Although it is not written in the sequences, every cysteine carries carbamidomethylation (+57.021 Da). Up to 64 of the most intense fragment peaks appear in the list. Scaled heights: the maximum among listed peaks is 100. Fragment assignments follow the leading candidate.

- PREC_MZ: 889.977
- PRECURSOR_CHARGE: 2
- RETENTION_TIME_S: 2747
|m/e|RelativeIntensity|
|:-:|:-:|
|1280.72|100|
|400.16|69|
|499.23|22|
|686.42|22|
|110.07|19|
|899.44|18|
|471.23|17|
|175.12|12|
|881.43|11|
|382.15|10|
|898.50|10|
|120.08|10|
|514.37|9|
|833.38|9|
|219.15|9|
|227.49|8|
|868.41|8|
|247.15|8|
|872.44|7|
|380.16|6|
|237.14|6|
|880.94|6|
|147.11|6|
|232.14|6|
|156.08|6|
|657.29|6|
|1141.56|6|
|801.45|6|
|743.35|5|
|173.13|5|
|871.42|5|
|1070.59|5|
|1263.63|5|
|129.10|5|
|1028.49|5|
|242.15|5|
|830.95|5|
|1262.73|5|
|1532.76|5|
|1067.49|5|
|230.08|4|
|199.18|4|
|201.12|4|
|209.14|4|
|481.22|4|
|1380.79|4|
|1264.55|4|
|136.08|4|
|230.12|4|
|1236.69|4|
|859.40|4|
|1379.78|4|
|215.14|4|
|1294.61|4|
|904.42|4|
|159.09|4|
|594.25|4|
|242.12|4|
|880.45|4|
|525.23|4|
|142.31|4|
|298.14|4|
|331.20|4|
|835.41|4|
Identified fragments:
1280.72	y12
400.16	b3
499.23	b4
686.42	y6
110.07	Imm-H
471.23	a4
175.12	y1
382.15	b3-H2O
898.50	y8
120.08	Imm-F
514.37	y4
237.14	int(HV)
801.45	y7
1070.59	y10
1262.73	y12-H2O
209.14	int(HV-CO)
481.22	b4-H2O
1380.79	y13 13C
1379.78	y13
Potential peptides:
1. FDHVPLATPN[+0.9840]GDILIR (prob. 0.99)
Cleavages seen: 8 of 15
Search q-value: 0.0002
Neutral mass: 1777.939 Da
Order not shown by the fragments: F1-H3, P5-L6, A7-T8, G11-D12

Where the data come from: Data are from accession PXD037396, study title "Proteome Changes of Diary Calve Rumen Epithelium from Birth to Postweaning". The analysed material came from Bos taurus. Recorded for this sample: strain: Holstein; material: rumen epithelium. Cleavage enzyme: trypsin. Spectra from Q Exactive HF, fragmentation method HCD.